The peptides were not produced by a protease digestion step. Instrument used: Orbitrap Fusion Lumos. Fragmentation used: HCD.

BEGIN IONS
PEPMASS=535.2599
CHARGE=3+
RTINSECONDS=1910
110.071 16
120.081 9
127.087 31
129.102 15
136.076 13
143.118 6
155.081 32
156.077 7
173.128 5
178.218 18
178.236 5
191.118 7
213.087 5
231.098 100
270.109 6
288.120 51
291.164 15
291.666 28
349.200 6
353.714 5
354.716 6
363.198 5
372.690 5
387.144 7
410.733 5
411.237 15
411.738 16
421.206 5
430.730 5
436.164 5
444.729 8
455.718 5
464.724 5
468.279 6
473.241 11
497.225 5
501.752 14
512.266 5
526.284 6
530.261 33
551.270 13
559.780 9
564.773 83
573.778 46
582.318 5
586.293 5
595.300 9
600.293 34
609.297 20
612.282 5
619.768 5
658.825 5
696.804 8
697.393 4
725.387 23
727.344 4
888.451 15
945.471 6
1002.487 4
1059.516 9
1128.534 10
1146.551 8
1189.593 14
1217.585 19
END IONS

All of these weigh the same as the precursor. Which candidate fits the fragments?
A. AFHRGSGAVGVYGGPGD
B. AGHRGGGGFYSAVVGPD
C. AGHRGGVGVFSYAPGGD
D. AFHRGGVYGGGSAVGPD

Answer: D
Per candidate, the matched b and y ions number 3 for A, 5 for B, 0 for C and 17 for D.

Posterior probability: 0.99
Annotated peaks: immonium H = 110.071, immonium F = 120.081, GP-CO internal = 127.087, immonium Y = 136.076, GP internal = 155.081, a2 = 191.118, y2-H2O = 213.087, y2 = 231.098, y3-H2O = 270.109, y3 = 288.120, b7 2+ = 363.198, b8 2+ = 444.729, b9-NH3 2+ = 464.724, b9 2+ = 473.241, b10 2+ = 501.752, b11 2+ = 530.261, b12-H2O 2+ = 564.773, b12 2+ = 573.778, b13-H2O 2+ = 600.293, b13 2+ = 609.297, b14 2+ = 658.825, a7 = 697.393, b7 = 725.387, b8 = 888.451, b9 = 945.471, b10 = 1002.487, b11 = 1059.516, b12-H2O = 1128.534, b12 = 1146.551, a13 = 1189.593, b13 = 1217.585